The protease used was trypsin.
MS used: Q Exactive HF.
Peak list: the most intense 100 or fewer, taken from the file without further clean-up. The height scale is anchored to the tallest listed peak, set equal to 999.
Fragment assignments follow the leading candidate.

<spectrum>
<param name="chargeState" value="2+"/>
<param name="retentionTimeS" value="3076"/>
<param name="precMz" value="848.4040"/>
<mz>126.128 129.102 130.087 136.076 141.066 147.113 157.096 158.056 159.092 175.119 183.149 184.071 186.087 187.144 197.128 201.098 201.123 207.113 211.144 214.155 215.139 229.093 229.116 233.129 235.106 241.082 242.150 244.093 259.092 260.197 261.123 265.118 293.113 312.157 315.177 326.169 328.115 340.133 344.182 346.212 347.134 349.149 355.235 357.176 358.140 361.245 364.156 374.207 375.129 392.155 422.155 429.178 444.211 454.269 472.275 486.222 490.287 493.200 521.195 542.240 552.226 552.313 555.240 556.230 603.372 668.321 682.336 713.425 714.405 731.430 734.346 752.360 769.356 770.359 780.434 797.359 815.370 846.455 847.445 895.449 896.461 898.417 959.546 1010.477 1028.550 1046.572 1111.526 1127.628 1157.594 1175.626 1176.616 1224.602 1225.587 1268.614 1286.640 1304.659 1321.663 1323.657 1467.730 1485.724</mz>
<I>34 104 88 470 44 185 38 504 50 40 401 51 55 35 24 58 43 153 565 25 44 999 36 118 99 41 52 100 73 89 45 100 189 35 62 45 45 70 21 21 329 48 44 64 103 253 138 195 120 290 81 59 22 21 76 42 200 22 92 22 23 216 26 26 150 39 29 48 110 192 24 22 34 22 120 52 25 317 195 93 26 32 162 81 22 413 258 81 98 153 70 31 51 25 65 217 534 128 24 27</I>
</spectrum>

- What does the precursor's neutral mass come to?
  First m/z − 1.00728, then × 2: 1694.793 Da.

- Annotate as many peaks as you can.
  147.113: y1 | 260.197: y2 | 361.245: y3 | 490.287: y4 | 603.372: y5 | 731.430: y6 | 846.455: y7 | 959.546: y8 | 1046.572: y9 | 1175.626: y10 | 1304.659: y11 | 1467.730: y12 | 158.056: b1 | 229.093: b2 | 392.155: b3 | 521.195: b4 | 129.102: y1-H2O | 130.087: y1-NH3 | 472.275: y4-H2O | 713.425: y6-H2O | 714.405: y6-NH3 | 1157.594: y10-H2O | 1286.640: y11-H2O | 375.129: b3-NH3 | 201.098: a2 | 187.144: int(TL-CO) | 197.128: int(TL-H2O) | 201.123: int(SL) | 207.113: int(AY-CO) | 214.155: int(QL-CO) | 215.139: int(TL) | 229.116: int(LD) | 235.106: int(AY) | 241.082: int(EE-H2O) | 242.150: int(QL) | 244.093: int(DQ) | 259.092: int(EE) | 265.118: int(YE-CO) | 293.113: int(YE) | 326.169: int(LET-H2O) | 344.182: int(LET) | 357.176: int(LDQ) | 422.155: int(YEE) | 444.211: int(SLDQ) | 486.222: int(DQLE) | 136.076: immonium Y

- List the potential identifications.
  (carb)-NAYEESLDQLETLK - fairly confident, 90%

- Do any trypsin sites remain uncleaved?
  Count: 0.